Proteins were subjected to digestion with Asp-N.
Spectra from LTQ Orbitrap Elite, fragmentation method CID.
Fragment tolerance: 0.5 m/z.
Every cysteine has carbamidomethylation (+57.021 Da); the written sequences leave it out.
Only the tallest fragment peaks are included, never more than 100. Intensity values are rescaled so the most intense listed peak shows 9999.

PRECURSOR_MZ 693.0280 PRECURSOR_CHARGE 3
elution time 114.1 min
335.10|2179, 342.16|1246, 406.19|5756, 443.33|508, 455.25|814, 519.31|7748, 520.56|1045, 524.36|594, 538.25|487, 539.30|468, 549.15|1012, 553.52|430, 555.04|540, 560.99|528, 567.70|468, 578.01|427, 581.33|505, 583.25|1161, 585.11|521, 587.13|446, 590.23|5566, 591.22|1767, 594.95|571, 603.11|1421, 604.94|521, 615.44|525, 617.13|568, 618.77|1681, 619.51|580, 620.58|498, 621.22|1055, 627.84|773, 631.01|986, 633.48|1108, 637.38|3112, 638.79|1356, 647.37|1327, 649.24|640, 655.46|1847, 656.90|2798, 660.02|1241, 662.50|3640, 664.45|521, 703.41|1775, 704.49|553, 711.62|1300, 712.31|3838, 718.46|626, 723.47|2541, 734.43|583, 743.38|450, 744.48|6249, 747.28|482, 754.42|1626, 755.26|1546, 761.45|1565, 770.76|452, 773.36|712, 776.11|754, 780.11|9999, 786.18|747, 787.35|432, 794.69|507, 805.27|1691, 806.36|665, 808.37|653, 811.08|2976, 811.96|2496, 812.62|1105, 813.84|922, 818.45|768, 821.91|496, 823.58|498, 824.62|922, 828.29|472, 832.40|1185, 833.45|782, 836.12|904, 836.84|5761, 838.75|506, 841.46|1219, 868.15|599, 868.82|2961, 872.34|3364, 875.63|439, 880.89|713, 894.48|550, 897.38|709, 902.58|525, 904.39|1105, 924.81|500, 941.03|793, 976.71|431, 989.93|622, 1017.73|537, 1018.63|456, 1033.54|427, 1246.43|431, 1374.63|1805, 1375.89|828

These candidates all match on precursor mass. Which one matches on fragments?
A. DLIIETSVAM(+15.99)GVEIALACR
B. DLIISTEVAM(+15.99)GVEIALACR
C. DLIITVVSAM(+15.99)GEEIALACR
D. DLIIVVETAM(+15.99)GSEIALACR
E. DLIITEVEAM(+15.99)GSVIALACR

Option C. Counting the matched b and y ions gives 13 for A, 12 for B, 21 for C, 13 for D and 14 for E.

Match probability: 99%
Interpreted peaks:
335.10 → y2
342.16 → b3
406.19 → y3
455.25 → b4
519.31 → y4
583.25 → y10^2
590.23 → y5
591.22 → y5 13C
618.77 → y11^2
637.38 → b6-H2O
655.46 → b6
662.50 → y12^2
703.41 → y6
704.49 → y6 13C
712.31 → y13^2
744.48 → b14^2
754.42 → b7
761.45 → y14^2
780.11 → b15^2
832.40 → y7
833.45 → y7 13C
836.84 → b16^2
841.46 → b8
868.82 → y16^2
872.34 → b17^2
894.48 → b9-H2O
1374.63 → b13